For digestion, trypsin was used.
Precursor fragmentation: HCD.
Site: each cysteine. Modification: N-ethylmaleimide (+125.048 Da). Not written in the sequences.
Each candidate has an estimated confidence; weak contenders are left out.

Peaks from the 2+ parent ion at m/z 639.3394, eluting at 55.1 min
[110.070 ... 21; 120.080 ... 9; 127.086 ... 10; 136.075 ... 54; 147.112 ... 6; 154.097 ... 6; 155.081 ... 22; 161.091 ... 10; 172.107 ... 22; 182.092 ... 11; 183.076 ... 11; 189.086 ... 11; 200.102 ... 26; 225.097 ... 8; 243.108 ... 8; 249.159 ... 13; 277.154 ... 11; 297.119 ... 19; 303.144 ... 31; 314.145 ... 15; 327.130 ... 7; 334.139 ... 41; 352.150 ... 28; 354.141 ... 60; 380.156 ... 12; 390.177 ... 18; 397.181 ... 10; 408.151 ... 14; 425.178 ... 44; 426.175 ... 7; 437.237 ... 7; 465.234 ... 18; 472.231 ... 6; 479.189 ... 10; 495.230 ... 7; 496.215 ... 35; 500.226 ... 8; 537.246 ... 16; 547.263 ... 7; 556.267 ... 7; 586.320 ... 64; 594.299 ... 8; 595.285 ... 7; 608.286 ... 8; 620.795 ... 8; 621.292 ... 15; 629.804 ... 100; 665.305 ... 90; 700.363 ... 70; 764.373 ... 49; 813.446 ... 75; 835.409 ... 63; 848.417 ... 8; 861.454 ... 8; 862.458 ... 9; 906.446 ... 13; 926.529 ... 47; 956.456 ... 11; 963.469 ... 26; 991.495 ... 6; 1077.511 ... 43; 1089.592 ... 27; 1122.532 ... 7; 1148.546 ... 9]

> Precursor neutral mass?
1276.664 Da. Working: subtract the proton mass 1.00728 from the m/z, then multiply by 2.

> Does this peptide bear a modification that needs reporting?
No.

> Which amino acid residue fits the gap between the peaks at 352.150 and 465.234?
The distance between the peaks is 113.084, which fits the residue mass of leucine or isoleucine (L/I), 113.084.

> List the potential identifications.
TSYLINPGGDLK
Certainty: confident
Other possibilities: n/a

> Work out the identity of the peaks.
imm(Y) at 136.08, y1 at 147.11, a2 at 161.09, b2 at 189.09, internal PGGD at 327.13, b3-H2O at 334.14, b3 at 352.15, a4 at 437.24, b4 at 465.23, y6 at 586.32, y7 at 700.36, y8 at 813.45, y9 at 926.53, y10 at 1089.59

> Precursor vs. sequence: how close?
Error -1.6 ppm vs. calculated m/z 639.3404.